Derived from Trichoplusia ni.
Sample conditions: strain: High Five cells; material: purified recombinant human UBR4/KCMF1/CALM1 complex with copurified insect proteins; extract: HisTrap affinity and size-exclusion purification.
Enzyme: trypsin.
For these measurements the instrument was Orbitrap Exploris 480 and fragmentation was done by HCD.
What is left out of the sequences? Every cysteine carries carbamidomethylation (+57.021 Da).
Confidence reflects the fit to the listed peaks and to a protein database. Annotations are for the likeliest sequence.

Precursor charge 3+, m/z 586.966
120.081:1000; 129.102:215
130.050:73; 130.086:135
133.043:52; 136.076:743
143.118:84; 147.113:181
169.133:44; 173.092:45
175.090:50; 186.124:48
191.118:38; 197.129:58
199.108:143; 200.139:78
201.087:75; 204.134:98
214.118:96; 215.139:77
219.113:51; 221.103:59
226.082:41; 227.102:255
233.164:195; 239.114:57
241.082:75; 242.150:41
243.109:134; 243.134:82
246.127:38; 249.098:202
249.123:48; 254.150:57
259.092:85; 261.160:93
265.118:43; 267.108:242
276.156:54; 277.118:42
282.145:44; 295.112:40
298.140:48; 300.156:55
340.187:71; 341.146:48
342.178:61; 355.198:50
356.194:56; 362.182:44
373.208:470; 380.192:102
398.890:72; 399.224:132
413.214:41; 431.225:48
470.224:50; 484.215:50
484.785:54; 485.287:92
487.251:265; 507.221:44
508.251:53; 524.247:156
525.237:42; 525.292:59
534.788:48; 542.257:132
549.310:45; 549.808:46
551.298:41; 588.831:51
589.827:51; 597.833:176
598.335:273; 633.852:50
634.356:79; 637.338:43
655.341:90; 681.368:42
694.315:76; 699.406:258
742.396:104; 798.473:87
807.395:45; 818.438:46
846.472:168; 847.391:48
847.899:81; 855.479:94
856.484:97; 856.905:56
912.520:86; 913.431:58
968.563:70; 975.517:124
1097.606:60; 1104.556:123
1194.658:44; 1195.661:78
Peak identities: imm F (120.08), y1-H2O (129.10), y1-NH3 (130.09), y1 (147.11), a2 (173.09), b2 (201.09), y2 (276.16), b3-H2O (282.15), b3 (300.16), internal-NPE (341.15), internal-VNQ (342.18), y3-H2O (355.20), internal-NQI (356.19), y3 (373.21), internal-AVNQ (413.21), y4-NH3 (470.22), y4 (487.25), b5-H2O (524.25), b5 (542.26), b6 (655.34), y6 (699.41), y7 (846.47), b8 (913.43), y8 (975.52), y9 (1104.56)
First choice: EAVNQIEEFIVNPEK (probable, 90%)
Elemental formula: C78H123N19O27
Calculated mass: 1757.8836 Da
Share of listed intensity explained: 38%
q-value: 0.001
Source protein: Cytokine-like nuclear factor N-PAC (LOC113502935, A0A7E5WIG1)
Residues: 81-95
Species: Trichoplusia ni
Precursor neutral mass: 1757.876 Da